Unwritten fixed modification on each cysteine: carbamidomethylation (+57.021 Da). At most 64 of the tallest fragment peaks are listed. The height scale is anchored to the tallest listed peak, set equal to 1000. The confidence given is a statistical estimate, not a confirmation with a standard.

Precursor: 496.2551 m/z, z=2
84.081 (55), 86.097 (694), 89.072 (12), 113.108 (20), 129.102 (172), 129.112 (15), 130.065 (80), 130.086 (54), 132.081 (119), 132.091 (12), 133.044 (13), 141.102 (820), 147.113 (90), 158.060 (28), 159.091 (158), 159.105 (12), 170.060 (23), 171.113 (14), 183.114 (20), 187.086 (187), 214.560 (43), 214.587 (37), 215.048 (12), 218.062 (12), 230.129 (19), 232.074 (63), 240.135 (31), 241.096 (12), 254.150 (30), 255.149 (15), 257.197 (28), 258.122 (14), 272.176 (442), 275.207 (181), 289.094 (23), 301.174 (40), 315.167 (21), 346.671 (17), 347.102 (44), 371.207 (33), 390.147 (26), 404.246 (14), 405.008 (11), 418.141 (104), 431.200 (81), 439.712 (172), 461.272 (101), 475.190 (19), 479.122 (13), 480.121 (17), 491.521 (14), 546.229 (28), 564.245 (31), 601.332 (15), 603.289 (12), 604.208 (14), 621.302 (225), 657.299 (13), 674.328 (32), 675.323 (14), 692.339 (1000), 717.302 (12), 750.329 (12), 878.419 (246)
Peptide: LWACGEKK - 0.99
Modifications: only the fixed ones
Elemental formula: C44H70N12O12S
Error: -0.0 ppm
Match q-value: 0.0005
Protein's organism: Saccharomyces cerevisiae
Measured neutral mass: 990.496 Da
Order not fixed by the main ion series: none
Fragment matches: y6 at 692.339, immonium L/I at 86.097, a2 at 272.176, y7 at 878.419, y5 at 621.302, y2 at 275.207, y1-H2O at 129.102, y7++ at 439.712, immonium W at 159.091, int ACGE at 418.141, y4 at 461.272, y1 at 147.113, y7-NH3++ at 431.200, int AC at 232.074, immonium K-NH3 at 84.081, y1-NH3 at 130.086, int CGE at 347.102, b3 at 371.207, y6-H2O at 674.328, y2-H2O at 257.197, int ACG at 289.094, int GEK at 315.167, int WA-CO at 230.129, y6++ at 346.671, y3 at 404.246, int WA at 258.122, immonium C(cam) at 133.044, b6 at 717.302, y5-H2O at 603.289

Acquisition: The sample is from Saccharomyces cerevisiae. Sample details: strain: VBD2070; material: meiotic cells; genotype: ndt80 deletion, Exo1-TAP, inducible CDC5; treatment: CDC5 induction; time: 8 h 15 min in meiosis (1 h 15 min after CDC5 induction); medium: sporulation medium; extract: Exo1-TAP pull-down, excised gel band. Proteins were digested with trypsin. The peptide ions were fragmented by HCD; the mass spectrometer was Q Exactive HF-X.